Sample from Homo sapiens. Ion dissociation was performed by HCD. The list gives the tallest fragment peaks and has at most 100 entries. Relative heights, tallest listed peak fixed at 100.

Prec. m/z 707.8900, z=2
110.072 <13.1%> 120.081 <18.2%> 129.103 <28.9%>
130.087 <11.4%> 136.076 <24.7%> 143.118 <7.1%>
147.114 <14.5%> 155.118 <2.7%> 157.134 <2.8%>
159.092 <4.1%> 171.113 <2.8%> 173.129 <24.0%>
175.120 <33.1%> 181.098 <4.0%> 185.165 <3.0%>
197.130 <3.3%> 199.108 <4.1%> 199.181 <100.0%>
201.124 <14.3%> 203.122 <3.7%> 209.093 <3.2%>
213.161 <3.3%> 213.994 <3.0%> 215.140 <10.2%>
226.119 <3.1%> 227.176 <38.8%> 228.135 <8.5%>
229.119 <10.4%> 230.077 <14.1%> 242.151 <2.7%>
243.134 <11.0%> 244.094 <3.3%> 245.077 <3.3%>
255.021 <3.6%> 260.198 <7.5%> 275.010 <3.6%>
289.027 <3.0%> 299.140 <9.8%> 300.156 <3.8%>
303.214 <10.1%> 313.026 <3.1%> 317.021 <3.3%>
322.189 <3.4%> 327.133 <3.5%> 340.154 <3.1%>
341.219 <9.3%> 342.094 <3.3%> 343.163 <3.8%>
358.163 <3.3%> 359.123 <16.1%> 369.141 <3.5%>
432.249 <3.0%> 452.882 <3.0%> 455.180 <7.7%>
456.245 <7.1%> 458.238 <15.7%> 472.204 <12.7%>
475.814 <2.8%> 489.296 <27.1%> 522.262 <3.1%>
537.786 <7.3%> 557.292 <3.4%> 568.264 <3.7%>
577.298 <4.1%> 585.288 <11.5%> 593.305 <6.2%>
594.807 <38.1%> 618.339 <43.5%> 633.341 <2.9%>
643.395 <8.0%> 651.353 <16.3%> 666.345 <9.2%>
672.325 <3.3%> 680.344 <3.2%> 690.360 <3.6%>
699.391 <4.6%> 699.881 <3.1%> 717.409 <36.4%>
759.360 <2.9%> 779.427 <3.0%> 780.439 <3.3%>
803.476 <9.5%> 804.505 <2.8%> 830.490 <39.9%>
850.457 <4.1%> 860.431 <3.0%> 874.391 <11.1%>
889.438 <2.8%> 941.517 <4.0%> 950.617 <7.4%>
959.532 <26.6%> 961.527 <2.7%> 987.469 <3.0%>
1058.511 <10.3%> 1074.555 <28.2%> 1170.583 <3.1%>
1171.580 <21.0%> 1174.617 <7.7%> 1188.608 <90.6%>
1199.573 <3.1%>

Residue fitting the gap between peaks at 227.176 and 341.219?
The step is 114.043; asparagine (N) has residue mass 114.043 and matches it.

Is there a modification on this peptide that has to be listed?
None.

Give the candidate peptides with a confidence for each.
LINDELVEWKR
How sure: 0.99
Other possibilities: n/a

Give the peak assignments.
m/z 175.120: y1 +R
m/z 303.214: y2 +K
m/z 489.296: y3 +W
m/z 618.339: y4 +E
m/z 717.409: y5 +V
m/z 830.490: y6 +L
m/z 959.532: y7 +E
m/z 1074.555: y8 +D
m/z 537.786: y8++
m/z 1188.608: y9 +N
m/z 594.807: y9++
m/z 651.353: y10++ +I
m/z 227.176: b2 +LI
m/z 341.219: b3 +N
m/z 456.245: b4 +D
m/z 585.288: b5 +E
m/z 699.391: y5-H2O
m/z 941.517: y7-H2O
m/z 1170.583: y9-H2O
m/z 1171.580: y9-NH3
m/z 568.264: b5-NH3
m/z 779.427: b7-H2O
m/z 199.181: a2
m/z 557.292: a5
m/z 185.165: internal LV-CO
m/z 201.124: internal VE-CO
m/z 213.161: internal LV
m/z 215.140: internal EL-CO
m/z 228.135: internal IN
m/z 229.119: internal VE
m/z 230.077: internal ND
m/z 243.134: internal EL
m/z 245.077: internal DE
m/z 340.154: internal DEL-H2O
m/z 343.163: internal IND
m/z 358.163: internal DEL
m/z 359.123: internal NDE
m/z 472.204: internal INDE
m/z 159.092: W immonium

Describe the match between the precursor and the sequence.
The computed m/z is 707.8881; the error is therefore +2.7 ppm.

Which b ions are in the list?
b2, b3, b4 and b5.

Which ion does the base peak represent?
The ion a2 gives the peak at m/z 199.181; it corresponds to the first 2 residues (LI), charge 1+, minus CO.